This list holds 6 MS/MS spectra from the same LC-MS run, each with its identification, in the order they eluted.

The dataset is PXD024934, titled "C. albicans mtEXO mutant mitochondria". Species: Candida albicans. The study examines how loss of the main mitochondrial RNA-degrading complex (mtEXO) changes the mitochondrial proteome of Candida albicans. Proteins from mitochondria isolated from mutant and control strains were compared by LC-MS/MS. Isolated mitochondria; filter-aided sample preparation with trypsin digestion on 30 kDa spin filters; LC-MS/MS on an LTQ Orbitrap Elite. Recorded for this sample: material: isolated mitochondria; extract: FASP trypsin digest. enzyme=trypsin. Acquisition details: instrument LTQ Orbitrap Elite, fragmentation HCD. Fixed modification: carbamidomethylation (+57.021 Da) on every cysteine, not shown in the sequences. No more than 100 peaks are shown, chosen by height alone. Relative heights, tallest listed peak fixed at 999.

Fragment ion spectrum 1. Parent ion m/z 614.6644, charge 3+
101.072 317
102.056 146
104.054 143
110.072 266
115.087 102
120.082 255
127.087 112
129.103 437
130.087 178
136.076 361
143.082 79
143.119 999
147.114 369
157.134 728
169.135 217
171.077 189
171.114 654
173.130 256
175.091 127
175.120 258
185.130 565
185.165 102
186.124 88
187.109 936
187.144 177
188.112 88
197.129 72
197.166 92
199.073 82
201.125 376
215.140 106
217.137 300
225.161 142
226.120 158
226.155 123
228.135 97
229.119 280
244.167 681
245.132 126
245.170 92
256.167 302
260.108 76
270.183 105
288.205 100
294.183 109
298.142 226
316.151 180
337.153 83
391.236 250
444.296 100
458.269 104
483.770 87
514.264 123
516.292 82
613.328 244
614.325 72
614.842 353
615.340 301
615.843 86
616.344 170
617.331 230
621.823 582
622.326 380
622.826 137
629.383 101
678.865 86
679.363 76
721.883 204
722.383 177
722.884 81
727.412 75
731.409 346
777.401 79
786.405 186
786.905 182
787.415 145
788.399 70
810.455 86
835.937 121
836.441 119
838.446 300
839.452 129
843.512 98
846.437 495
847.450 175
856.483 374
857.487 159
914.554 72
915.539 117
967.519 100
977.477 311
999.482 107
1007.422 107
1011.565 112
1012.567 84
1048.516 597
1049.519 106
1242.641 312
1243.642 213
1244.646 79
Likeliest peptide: AVVESLPDDLRTETAPK picked at isotope +1
ID confidence: confident
Molecular formula: C79H133N21O29 | Share of listed intensity explained: 34% | Bonds covered: 7 of 16
Peak annotations:
147.114 y1+
244.167 y2+
915.539 y8+
458.269 y8++
1242.641 y11+
621.823 y11++
721.883 y13++
786.405 y14++
835.937 y15++
171.114 b2+
270.183 b3+
129.103 y1-H2O+
130.087 y1-NH3+
226.155 y2-H2O+
777.401 y14-H2O++
143.119 a2+
298.142 internal-VES-H2O
316.151 internal-VES
102.056 imm. E
245.170 y2+ M+1
622.326 y11++ M+1
622.826 y11++ M+2
722.383 y13++ M+1
722.884 y13++ M+2
786.905 y14++ M+1
836.441 y15++ M+1
1243.642 y11+ M+1
1244.646 y11+ M+2

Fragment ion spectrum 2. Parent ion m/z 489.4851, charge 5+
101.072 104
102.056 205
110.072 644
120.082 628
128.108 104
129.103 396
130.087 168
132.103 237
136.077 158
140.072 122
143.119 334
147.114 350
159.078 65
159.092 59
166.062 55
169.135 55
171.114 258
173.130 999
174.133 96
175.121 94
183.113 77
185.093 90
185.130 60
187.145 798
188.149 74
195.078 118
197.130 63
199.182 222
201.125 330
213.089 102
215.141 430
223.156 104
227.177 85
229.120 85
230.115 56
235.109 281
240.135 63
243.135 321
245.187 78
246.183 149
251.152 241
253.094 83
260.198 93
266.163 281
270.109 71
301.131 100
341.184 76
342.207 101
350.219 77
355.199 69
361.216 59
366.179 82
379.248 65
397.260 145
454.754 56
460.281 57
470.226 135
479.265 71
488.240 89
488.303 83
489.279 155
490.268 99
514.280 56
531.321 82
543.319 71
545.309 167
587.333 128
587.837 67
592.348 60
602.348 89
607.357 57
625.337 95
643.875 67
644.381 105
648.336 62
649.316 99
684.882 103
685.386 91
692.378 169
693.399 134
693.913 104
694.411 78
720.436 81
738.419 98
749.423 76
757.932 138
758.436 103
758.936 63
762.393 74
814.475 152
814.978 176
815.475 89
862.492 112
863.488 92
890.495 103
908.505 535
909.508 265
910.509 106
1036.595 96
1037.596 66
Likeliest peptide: SIETGLTILEVLHKPWIDHIK picked at isotope +1
ID confidence: confident
Molecular formula: C114H184N28O31 | Share of listed intensity explained: 44% | Bonds covered: 11 of 20
Peak annotations:
147.114 y1+
260.198 y2+
397.260 y3+
908.505 y7+
454.754 y7++
1036.595 y8+
587.333 y9++
643.875 y10++
757.932 y12++
814.475 y13++
543.319 y13+++
201.125 b2+
644.381 b17+++
129.103 y1-H2O+
130.087 y1-NH3+
379.248 y3-H2O+
607.357 y5-H2O+
890.495 y7-H2O+
749.423 y12-NH3++
183.113 b2-H2O+
470.226 b5-H2O+
173.130 a2+
342.207 internal-LEV
350.219 internal-VLH
366.179 internal-IDH
479.265 internal-EVLH
649.316 internal-PWIDH
762.393 internal-PWIDHI
102.056 imm. E
110.072 imm. H
159.092 imm. W
174.133 a2+ M+1
587.837 y9++ M+1
758.436 y12++ M+1
758.936 y12++ M+2
814.978 y13++ M+1
815.475 y13++ M+2
909.508 y7+ M+1
910.509 y7+ M+2
1037.596 y8+ M+1

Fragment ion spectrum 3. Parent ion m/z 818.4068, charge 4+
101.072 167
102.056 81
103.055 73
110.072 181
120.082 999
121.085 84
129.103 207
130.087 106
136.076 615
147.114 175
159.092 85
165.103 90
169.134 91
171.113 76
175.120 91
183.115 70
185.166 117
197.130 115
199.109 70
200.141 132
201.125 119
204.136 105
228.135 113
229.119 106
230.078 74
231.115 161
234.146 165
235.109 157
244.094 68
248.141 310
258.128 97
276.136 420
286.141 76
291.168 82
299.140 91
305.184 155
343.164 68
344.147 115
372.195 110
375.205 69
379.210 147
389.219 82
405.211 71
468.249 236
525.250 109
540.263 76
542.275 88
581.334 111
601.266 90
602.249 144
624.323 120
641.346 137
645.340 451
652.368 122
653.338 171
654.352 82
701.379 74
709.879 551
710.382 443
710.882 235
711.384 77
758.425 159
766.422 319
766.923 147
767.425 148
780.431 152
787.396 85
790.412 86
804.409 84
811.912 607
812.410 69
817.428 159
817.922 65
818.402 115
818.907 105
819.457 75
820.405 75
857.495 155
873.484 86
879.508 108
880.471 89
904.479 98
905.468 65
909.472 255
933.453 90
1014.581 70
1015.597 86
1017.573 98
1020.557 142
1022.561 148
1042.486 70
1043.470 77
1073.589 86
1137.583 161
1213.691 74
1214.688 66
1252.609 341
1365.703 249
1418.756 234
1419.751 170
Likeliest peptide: QLHYVYENDSDFQVIPTFGHLITFNSGK picked at isotope +1
ID confidence: probable
Molecular formula: C151H217N37O45 | Share of listed intensity explained: 42% | Bonds covered: 13 of 27
Peak annotations:
147.114 y1+
204.136 y2+
291.168 y3+
405.211 y4+
766.422 y7+
879.508 y8+
1073.589 y10+
1418.756 y13+
709.879 y13++
379.210 b3+
542.275 b4+
641.346 b5+
804.409 b6+
933.453 b7+
1252.609 b21++
129.103 y1-H2O+
130.087 y1-NH3+
525.250 b4-NH3+
624.323 b5-NH3+
101.072 a1+
375.205 internal-FQV
540.263 internal-PTFGH
102.056 imm. E
110.072 imm. H
120.082 imm. F
136.076 imm. Y
121.085 imm. F M+1
710.382 y13++ M+1
710.882 y13++ M+2
711.384 y13++ M+3
767.425 y7+ M+1
1419.751 y13+ M+1

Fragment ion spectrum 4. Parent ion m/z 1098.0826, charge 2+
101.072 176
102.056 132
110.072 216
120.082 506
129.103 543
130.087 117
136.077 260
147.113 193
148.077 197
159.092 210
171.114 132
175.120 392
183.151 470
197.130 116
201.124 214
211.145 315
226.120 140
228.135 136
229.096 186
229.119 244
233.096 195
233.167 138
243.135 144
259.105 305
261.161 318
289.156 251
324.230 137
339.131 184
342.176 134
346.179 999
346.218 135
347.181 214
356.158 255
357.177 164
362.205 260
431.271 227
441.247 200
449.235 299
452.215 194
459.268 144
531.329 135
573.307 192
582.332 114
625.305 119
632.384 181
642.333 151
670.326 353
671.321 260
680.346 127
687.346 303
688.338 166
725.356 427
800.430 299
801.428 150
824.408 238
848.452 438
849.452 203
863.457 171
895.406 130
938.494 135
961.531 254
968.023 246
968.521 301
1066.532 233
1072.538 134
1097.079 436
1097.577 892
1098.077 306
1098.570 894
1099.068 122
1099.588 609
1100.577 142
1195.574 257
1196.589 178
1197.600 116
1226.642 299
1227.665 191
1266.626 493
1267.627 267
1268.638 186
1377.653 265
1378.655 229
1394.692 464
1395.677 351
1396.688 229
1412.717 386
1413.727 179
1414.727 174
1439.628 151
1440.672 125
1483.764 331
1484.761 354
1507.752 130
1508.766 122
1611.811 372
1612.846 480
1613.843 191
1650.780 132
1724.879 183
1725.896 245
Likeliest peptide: SGNPIIQAWQHLSETGSVLR picked at isotope +2
ID confidence: confident
Molecular formula: C96H153N29O30 | Share of listed intensity explained: 36% | Bonds covered: 12 of 19
Peak annotations:
175.120 y1+
531.329 y5+
632.384 y6+
848.452 y8+
961.531 y9+
1226.642 y11+
1412.717 y12+
1483.764 y13+
1611.811 y14+
1724.879 y15+
968.023 y17++
259.105 b3+
356.158 b4+
582.332 b6+
1394.692 y12-H2O+
1395.677 y12-NH3+
339.131 b4-NH3+
452.215 b5-NH3+
1097.079 prec++
324.230 internal-PII
101.072 imm. Q
102.056 imm. E
110.072 imm. H
159.092 imm. W
849.452 y8+ M+1
968.521 y17++ M+1
1097.577 prec++ M+1
1098.077 prec++ M+2
1396.688 y12-NH3+ M+1
1413.727 y12+ M+1
1414.727 y12+ M+2
1484.761 y13+ M+1
1725.896 y15+ M+1

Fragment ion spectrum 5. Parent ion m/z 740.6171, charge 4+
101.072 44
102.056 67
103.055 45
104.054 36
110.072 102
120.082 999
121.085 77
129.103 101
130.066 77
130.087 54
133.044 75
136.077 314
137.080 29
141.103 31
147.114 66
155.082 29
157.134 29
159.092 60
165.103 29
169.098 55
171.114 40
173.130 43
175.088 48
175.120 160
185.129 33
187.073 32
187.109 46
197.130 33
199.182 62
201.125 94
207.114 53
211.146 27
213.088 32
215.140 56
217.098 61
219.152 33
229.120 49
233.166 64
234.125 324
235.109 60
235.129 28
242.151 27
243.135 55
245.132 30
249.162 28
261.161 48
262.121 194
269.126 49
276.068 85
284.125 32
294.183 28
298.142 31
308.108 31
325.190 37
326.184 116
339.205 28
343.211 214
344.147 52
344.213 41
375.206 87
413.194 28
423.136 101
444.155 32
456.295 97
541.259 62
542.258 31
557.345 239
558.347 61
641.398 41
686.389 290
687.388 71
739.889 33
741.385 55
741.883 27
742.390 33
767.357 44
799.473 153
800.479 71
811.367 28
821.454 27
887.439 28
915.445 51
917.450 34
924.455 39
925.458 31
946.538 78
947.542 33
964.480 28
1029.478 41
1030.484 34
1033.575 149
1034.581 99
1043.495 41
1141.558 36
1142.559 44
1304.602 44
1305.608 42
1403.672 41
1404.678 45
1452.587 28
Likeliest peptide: NFIGAFHQPEYVFCDVSFLETLPAR picked at isotope +2
ID confidence: confident
Molecular formula: C138H197N33O38S | Share of listed intensity explained: 72% | Bonds covered: 13 of 24
Peak annotations:
175.120 y1+
343.211 y3+
456.295 y4+
557.345 y5+
686.389 y6+
799.473 y7+
946.538 y8+
1033.575 y9+
262.121 b2+
375.206 b3+
915.445 b8+
1141.558 b10+
1403.672 b12+
326.184 y3-NH3+
964.480 y16-H2O++
234.125 a2+
141.103 internal-PA-CO
169.098 internal-PA
171.114 internal-IG
187.109 internal-VS
197.130 internal-TL-H2O
207.114 internal-SF-CO
211.146 internal-LP
215.140 internal-TL
217.098 internal-SF-H2O
233.166 internal-FI-CO
235.109 internal-SF
242.151 internal-IGA
243.135 internal-LE
261.161 internal-FI
276.068 internal-CD
308.108 internal-FC
413.194 internal-FHQ
423.136 internal-FCD
101.072 imm. Q
102.056 imm. E
110.072 imm. H
120.082 imm. F
133.044 imm. C(cam)
136.077 imm. Y
121.085 imm. F M+1
137.080 imm. Y M+1
235.129 a2+ M+1
344.213 y3+ M+1
558.347 y5+ M+1
687.388 y6+ M+1
800.479 y7+ M+1
947.542 y8+ M+1
1034.581 y9+ M+1
1142.559 b10+ M+1
1404.678 b12+ M+1

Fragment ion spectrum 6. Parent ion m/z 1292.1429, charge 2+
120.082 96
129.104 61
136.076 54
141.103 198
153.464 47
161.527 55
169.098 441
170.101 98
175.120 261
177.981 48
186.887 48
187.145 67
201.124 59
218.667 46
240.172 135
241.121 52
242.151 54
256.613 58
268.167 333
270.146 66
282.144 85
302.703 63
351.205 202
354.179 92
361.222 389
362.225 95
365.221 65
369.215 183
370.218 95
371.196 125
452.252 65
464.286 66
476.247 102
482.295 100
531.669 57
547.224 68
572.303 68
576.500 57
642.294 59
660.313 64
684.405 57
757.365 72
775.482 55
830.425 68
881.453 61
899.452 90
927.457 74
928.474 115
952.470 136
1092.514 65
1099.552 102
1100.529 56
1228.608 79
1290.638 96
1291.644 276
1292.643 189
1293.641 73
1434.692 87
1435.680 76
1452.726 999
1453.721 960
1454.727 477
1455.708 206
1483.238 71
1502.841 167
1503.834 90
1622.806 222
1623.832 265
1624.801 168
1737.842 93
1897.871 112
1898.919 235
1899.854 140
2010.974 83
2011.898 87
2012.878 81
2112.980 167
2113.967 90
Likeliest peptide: TTPAVTLCDGLPQQFAEYLDSVR picked at isotope +2
ID confidence: confident
Molecular formula: C113H177N29O38S | Share of listed intensity explained: 50% | Bonds covered: 12 of 22
Peak annotations:
175.120 y1+
361.222 y3+
476.247 y4+
881.453 y7+
952.470 y8+
1099.552 y9+
1452.726 y12+
1622.806 y14+
1737.842 y15+
1897.871 y16+
2010.974 y17+
371.196 b4+
684.405 b7+
572.303 y5-NH3+
1434.692 y12-H2O+
282.144 b3-H2O+
452.252 b5-H2O+
268.167 internal-PAV
270.146 internal-TPA
354.179 internal-PQQ
369.215 internal-TPAV
120.082 imm. F
136.076 imm. Y
362.225 y3+ M+1
370.218 internal-TPAV M+1
1453.721 y12+ M+1
1454.727 y12+ M+2